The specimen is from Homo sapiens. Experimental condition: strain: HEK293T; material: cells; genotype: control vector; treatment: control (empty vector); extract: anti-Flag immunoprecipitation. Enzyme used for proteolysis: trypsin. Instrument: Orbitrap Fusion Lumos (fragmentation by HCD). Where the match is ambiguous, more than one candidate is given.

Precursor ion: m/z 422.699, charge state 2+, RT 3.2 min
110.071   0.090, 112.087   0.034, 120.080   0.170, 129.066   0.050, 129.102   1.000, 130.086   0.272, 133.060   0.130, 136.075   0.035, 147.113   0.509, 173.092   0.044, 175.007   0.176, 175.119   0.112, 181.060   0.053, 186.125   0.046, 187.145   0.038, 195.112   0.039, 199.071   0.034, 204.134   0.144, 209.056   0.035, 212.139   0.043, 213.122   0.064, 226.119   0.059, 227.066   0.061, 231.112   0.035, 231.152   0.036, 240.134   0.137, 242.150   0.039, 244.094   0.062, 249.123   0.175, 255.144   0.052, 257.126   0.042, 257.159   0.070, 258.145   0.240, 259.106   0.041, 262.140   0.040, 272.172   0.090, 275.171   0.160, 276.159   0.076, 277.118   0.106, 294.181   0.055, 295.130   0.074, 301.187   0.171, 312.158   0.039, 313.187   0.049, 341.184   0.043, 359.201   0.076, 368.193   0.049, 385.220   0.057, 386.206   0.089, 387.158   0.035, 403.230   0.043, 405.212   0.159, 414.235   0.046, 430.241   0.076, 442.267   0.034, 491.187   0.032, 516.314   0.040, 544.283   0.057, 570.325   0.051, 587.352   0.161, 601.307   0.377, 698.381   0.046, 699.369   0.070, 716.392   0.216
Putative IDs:
#1 DQGNASPR (highly likely)
Modified residues: none
Matched intensity: 15%
Backbone bonds with an ion: 6 of 7
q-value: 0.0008
Neutral mass: 843.383 Da
Fragment matches: 112.087 (R-NH3 immonium) | 175.119 (y(1)) | 227.066 (b(2)-NH3) | 244.094 (b(2)) | 255.144 (y(2)-NH3) | 272.172 (y(2)) | 359.201 (y(3)) | 430.241 (y(4)) | 544.283 (y(5)) | 601.307 (y(6))